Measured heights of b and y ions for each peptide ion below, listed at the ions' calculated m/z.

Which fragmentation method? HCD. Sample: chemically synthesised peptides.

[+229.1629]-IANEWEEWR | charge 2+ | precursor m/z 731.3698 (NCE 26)
1101.541 : 9999 [b7]
361.198 : 9398 [y2]
1119.485 : 4499 [y8]
972.499 : 3601 [b6]
657.377 : 2900 [b4]
343.254 : 2800 [b1]
175.119 : 2400 [y1]
805.363 : 2300 [y5]
490.241 : 2099 [y3]
1287.621 : 1800 [b8]
843.456 : 1500 [b5]
1048.448 : 1300 [y7]
414.291 : 1200 [b2]
528.334 : 700 [b3]
934.405 : 600 [y6]
619.283 : 300 [y4]

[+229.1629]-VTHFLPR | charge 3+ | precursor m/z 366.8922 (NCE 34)
272.172 : 9999 [y2]
430.286 : 9398 [b2]
329.239 : 7797 [b1]
532.324 : 7797 [y4]
175.119 : 7299 [y1]
385.256 : 5200 [y3]
284.176 : 4399 [b3^2]
567.345 : 2800 [b3]
335.195 : 1400 [y5^2]
357.710 : 700 [b4^2]
669.383 : 400 [y5]
385.719 : 300 [y6^2]
770.431 : 300 [y6]
714.414 : 100 [b4]

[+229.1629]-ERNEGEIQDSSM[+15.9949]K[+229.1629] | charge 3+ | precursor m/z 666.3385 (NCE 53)
472.735 : 9999 [b6^2]
376.276 : 7402 [y1]
944.464 : 4099 [b6]
359.213 : 3899 [b1]
379.703 : 3798 [b4^2]
408.214 : 3300 [b5^2]
258.161 : 2800 [b2^2]
650.820 : 2500 [b9^2]
315.182 : 1899 [b3^2]
529.277 : 1200 [b7^2]
593.307 : 1200 [b8^2]
758.399 : 1200 [b4]
815.421 : 1000 [b5]
629.357 : 600 [b3]
1057.548 : 500 [b7]
1300.633 : 400 [b9]

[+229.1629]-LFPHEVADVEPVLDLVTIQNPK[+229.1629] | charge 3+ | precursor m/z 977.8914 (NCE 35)
473.328 : 9999 [y2]
569.808 : 8998 [b8^2]
683.864 : 5297 [b10^2]
1366.720 : 4599 [b10]
427.242 : 3999 [b5^2]
929.562 : 3501 [y6]
895.980 : 3401 [b14^2]
587.375 : 3100 [b3]
715.430 : 3100 [y4]
732.390 : 2400 [b11^2]
476.776 : 2300 [b6^2]
376.276 : 2199 [y1]
619.343 : 2099 [b9^2]
1138.609 : 2099 [b8]
490.323 : 1999 [b2]
1237.678 : 1899 [b9]
828.514 : 1700 [y5]
853.477 : 1500 [b5]
952.545 : 1500 [b6]
512.295 : 1400 [b7^2]
1028.630 : 1400 [y7]
362.721 : 1300 [b4^2]
781.924 : 1100 [b12^2]
724.434 : 1000 [b4]
1023.582 : 800 [b7]
343.254 : 700 [b1]
838.466 : 500 [b13^2]
1256.741 : 500 [y9]
1565.946 : 400 [y12]
1141.714 : 300 [y8]
1369.825 : 300 [y10]
1562.842 : 300 [b12]
1790.953 : 300 [b14]
1002.056 : 100 [b16^2]